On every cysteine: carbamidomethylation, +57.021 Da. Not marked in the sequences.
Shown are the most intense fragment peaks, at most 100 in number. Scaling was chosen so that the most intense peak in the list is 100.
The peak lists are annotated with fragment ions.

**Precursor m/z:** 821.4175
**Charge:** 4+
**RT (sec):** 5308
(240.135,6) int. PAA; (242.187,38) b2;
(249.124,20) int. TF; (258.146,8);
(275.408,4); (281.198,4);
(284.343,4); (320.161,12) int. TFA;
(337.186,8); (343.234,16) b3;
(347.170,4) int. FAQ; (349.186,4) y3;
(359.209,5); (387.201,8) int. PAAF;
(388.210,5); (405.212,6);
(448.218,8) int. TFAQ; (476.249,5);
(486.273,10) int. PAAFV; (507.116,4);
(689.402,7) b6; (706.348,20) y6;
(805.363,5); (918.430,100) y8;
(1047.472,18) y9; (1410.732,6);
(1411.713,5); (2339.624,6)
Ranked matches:
#1 IKTFAQPAAFVPPRVSESATHEPDTQQSSR (prob. 0.60)
#2 anything else (prob. 0.40)
Precursor neutral mass: 3281.641 Da

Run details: Species in the dataset: Leishmania tarentolae and Trypanosoma cruzi cruzi. Digestion enzyme: trypsin. The instrument used was Q Exactive.